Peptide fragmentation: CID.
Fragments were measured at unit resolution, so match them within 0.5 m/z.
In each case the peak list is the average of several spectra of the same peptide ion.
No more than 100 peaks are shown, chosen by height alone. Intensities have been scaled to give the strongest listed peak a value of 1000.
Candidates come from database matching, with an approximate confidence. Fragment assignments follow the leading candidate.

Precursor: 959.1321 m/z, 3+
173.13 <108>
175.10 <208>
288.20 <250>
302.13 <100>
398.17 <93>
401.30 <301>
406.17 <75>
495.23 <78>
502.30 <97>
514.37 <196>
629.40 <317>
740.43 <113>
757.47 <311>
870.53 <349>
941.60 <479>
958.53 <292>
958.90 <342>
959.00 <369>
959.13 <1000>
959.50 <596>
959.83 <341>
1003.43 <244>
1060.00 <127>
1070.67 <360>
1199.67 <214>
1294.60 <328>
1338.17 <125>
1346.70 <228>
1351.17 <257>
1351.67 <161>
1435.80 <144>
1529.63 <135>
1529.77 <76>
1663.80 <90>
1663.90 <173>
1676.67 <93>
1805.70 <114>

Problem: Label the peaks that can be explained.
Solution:
175.10  y1 +R
288.20  y2 +L
401.30  y3 +I
514.37  y4 +I
629.40  y5 +D
757.47  y6 +Q
870.53  y7 +I
941.60  y8 +A
1070.67  y9 +E
1199.67  y10 +E
1346.70  y11 +F
1663.90  y14 +TSE
1338.17  y23²⁺
1529.63  b14
1676.67  b15 +F
1805.70  b16 +E
1003.43  b18²⁺ +EA
1060.00  b19²⁺ +I
1294.60  b23²⁺
1351.17  b24²⁺ +L
740.43  y6-NH3
173.13  a2

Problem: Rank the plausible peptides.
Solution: TVPFYSGSNC(+57.02)VTSEFEEAIQDIILR
Confidence in the match: near certain

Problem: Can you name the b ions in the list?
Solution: b14, b15, b16, b18, b19, b23 and b24.

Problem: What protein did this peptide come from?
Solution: BAG family molecular chaperone regulator 5 (Bag5, Q5QJC9), residues 109 to 133.

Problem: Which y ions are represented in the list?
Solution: y1, y2, y3, y4, y5, y6, y7, y8, y9, y10, y11, y14 and y23.

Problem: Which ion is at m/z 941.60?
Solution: The annotation at m/z 941.60 is y8, which stands for the last 8 residues (AIQDIILR), charge 1+.